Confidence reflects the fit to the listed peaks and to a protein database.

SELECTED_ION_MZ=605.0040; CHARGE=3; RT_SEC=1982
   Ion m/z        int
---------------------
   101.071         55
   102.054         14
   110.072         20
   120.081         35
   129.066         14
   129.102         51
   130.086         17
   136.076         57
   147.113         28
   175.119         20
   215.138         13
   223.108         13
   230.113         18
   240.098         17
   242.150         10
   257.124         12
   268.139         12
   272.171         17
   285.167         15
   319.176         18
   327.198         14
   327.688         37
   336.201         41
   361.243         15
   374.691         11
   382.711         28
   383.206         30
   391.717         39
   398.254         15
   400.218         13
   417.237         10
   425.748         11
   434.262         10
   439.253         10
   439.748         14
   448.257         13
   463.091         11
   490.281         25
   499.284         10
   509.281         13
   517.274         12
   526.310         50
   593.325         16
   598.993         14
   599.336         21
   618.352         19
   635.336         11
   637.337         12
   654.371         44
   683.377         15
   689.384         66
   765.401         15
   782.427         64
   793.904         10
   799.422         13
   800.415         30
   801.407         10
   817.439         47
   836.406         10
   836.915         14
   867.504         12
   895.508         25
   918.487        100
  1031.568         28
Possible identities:
  QRLQQQLTQAQETLK (confidence 99%)
Chemical formula: C76H133N25O26
Calculated monoisotopic mass: 1811.9854 Da
Explained intensity: 72%
Backbone bonds with an ion: 12 of 14
Neutral mass: 1811.990 Da
Residues the ladder does not order: Q1-R2, T13-L14
Fragment ions: 147.113 y1 | 361.243 y3 | 490.281 y4 | 618.352 y5 | 689.384 y6 | 817.439 y7 | 918.487 y8 | 1031.568 y9 | 285.167 b2 | 398.254 b3 | 526.310 b4 | 654.371 b5 | 327.688 b5^2 | 782.427 b6 | 391.717 b6^2 | 895.508 b7 | 448.257 b7^2 | 129.102 y1-H2O | 130.086 y1-NH3 | 799.422 y7-H2O | 800.415 y7-NH3 | 400.218 y7-H2O^2 | 635.336 y11-H2O^2 | 268.139 b2-NH3 | 509.281 b4-NH3 | 637.337 b5-NH3 | 319.176 b5-NH3^2 | 765.401 b6-NH3 | 382.711 b6-H2O^2 | 383.206 b6-NH3^2 | 439.253 b7-H2O^2 | 439.748 b7-NH3^2 | 101.071 a1 | 598.993 precursor-H2O^3 | 599.336 precursor-NH3^3 | 215.138 internal LT | 230.113 internal TQ | 242.150 internal LQ | 257.124 internal QQ | 102.054 immonium E

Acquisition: In terms of species, the sample is from Homo sapiens. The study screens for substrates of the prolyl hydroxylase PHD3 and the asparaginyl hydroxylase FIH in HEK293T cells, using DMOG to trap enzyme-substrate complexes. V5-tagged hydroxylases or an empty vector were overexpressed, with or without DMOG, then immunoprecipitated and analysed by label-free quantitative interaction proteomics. Sample details: strain: HEK293T; medium: DMEM with 10% fetal calf serum and 2 mM glutamine; method: Q Exactive, HCD, label-free. The proteins underwent trypsin digestion. Fragmentation used: HCD.